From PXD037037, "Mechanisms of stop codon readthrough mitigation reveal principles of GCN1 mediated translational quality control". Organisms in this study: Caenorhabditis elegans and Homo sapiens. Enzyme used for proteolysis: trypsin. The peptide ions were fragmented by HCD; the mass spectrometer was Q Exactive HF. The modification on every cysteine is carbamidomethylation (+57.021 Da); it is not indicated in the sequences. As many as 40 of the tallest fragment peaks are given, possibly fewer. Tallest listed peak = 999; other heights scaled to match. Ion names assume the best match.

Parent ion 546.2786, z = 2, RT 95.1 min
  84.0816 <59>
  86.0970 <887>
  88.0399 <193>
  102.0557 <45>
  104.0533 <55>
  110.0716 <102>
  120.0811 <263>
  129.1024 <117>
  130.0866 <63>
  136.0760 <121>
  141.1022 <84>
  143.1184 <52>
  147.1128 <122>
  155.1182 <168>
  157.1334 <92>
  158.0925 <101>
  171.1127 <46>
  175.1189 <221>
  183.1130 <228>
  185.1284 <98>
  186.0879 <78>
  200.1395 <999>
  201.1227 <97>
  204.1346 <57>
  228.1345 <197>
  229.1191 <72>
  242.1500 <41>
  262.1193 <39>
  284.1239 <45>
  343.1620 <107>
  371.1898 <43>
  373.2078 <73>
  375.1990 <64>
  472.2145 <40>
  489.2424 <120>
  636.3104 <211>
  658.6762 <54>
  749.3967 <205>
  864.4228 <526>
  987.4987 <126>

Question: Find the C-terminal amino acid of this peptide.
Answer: Arginine, i.e. R.

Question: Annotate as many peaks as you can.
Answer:
- 175.1189: y1 +R
- 375.1990: y3 +AE
- 489.2424: y4 +N
- 636.3104: y5 +F
- 749.3967: y6 +L
- 864.4228: y7 +D
- 228.1345: b2 +NI
- 343.1620: b3 +D
- 158.0925: y1-NH3
- 472.2145: y4-NH3
- 200.1395: a2
- 186.0879: internal-NA
- 201.1227: internal-ID-CO
- 229.1191: internal-ID
- 262.1193: internal-FN
- 86.0970: L/I immonium
- 88.0399: D immonium
- 102.0557: E immonium
- 120.0811: F immonium

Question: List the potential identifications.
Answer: NIDLFNAER (very high)